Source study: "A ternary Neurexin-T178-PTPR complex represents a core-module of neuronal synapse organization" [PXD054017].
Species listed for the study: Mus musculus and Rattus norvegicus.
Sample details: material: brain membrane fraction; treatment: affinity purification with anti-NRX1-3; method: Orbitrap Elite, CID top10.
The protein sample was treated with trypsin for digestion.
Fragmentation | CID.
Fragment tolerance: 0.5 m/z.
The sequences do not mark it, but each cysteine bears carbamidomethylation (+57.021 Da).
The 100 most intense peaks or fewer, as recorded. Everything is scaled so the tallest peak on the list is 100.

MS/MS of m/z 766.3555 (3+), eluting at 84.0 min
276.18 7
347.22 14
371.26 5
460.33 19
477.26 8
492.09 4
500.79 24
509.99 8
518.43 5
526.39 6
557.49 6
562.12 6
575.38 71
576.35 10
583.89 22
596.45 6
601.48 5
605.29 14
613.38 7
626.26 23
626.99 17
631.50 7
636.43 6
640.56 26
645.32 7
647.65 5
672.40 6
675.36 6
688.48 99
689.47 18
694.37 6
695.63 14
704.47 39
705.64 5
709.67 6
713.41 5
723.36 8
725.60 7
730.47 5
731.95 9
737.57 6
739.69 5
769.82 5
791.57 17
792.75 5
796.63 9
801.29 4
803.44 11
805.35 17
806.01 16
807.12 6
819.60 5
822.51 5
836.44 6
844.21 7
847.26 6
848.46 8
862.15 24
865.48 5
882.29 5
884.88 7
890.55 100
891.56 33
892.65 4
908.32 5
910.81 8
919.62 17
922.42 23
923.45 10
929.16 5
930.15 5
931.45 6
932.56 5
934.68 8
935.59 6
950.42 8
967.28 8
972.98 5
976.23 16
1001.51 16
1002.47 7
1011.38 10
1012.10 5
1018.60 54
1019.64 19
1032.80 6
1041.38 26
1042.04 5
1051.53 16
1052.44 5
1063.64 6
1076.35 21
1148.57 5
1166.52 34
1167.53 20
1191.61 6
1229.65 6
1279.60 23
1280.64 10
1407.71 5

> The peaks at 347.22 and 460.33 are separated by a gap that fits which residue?
It works out to 113.11, which fits leucine or isoleucine (L/I) (residue mass 113.08).

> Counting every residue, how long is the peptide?
Its length is 19 residues.

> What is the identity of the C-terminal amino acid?
K, that is, lysine.

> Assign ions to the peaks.
y2 = 276.18, y3 = 347.22, y4 = 460.33, y5 = 575.38, y6 = 688.48, y8 = 890.55, y9 = 1018.60, y9²⁺ = 509.99, y17²⁺ = 1041.38, b4 = 477.26, b5 = 605.29, b7 = 922.42, b8 = 1051.53, b9 = 1166.52, b9²⁺ = 583.89, b10 = 1279.60, b10²⁺ = 640.56, b11 = 1407.71, b11²⁺ = 704.47, b13²⁺ = 805.35, b14²⁺ = 862.15, b15²⁺ = 919.62, b16²⁺ = 976.23, b17²⁺ = 1011.38, b18²⁺ = 1076.35, y9-NH3 = 1001.51, y9-H2O²⁺ = 500.79, y11-NH3 = 1229.65, b13-H2O²⁺ = 796.63, y5+i = 576.35, y6+i = 689.47, y8+i = 891.56, b7+i = 923.45, y9+i = 1019.64, b8+i = 1052.44, b9+i = 1167.53, b10+i = 1280.64

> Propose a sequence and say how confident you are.
SEMEKWMEDIQMAIDLAEK
Match probability: 99%

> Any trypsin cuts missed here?
Cleavage did not occur after K5; the total is 1.

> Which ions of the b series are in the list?
b4, b5, b7, b8, b9, b10, b11, b13, b14, b15, b16, b17 and b18.

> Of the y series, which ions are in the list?
y2, y3, y4, y5, y6, y8, y9 and y17.

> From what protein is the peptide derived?
FERM, ARHGEF and pleckstrin domain-containing protein 1 (Farp1, F8VPU2, Mus musculus), residues 845 to 863.